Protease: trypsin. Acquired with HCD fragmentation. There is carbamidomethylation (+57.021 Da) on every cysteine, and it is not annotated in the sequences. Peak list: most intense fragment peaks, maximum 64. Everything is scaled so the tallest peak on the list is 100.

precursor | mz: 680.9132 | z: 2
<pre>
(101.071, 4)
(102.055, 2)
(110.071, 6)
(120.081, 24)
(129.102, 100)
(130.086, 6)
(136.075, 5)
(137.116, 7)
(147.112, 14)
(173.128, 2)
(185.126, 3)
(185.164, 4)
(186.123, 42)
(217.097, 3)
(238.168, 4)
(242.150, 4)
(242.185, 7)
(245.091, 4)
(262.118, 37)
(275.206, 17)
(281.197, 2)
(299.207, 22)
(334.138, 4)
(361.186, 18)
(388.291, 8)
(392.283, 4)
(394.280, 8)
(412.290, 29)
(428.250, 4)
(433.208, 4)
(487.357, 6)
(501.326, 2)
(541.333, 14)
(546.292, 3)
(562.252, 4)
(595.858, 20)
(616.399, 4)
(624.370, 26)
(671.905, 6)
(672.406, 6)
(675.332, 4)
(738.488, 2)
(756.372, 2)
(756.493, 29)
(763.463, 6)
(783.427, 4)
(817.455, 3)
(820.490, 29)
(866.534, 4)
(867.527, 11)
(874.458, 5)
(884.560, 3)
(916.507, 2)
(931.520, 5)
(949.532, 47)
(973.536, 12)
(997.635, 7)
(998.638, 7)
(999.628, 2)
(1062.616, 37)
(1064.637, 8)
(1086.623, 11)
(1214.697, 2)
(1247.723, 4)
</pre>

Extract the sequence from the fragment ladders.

Since the precursor at m/z 680.9132 has charge 2+, its neutral mass is 1359.812 Da.

Take water plus a proton (19.018) as the start and read the y series from the C-terminus:
y1 147.112: +128.094 = K
y2 275.206: +128.094 = K
y3 388.291: +113.085 = L/I
y4 487.357: +99.066 = V
y5 616.399: +129.042 = E
y6 763.463: +147.064 = F
y7 820.490: +57.027 = G
y8 949.532: +129.042 = E
y9 1062.616: +113.084 = L/I
y11 1247.723: +185.107 = a gap (could be G + K, in either order)
Last y ion to MH+: 113.10 = L/I

Stepping through the b ions from the N-terminus, beginning from a proton (1.007):
b? 299.207: +298.200 = a stretch that the mass alone does not identify
b? 412.290: +113.083 = L/I
b? 541.333: +129.043 = E
b? 874.458: +333.125 = a gap (could be M(+15.99) + W, in either order)
b? 973.536: +99.078 = V
b? 1086.623: +113.087 = L/I
MH+ minus water minus the last b ion: 256.19 = a gap consistent with K + K

Result: L<gap 185.107>LEGFEVLKK, incomplete where a mass is shown. Any L could be I.

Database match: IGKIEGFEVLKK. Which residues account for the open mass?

Gap 185.107 -> GK (185.116)
Its calculated mass is 1359.813 Da, and the precursor gives 1359.812.

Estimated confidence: 99%
What each peak is: 102.055 immonium E, 120.081 immonium F, 129.102 y1-H2O, 130.086 y1-NH3, 147.112 y1, 186.123 int(GK), 242.185 int(KI), 275.206 y2, 281.197 b3-H2O, 299.207 b3, 334.138 int(EGF), 388.291 y3, 394.280 b4-H2O, 412.290 b4, 428.250 int(GKIE), 433.208 int(GFEV), 487.357 y4, 541.333 b5, 595.858 y10^2, 616.399 y5, 624.370 y11^2, 671.905 prec-H2O^2, 672.406 prec-NH3^2, 763.463 y6, 820.490 y7, 874.458 b8, 931.520 y8-H2O, 949.532 y8, 973.536 b9, 1062.616 y9, 1086.623 b10, 1214.697 b11, 1247.723 y11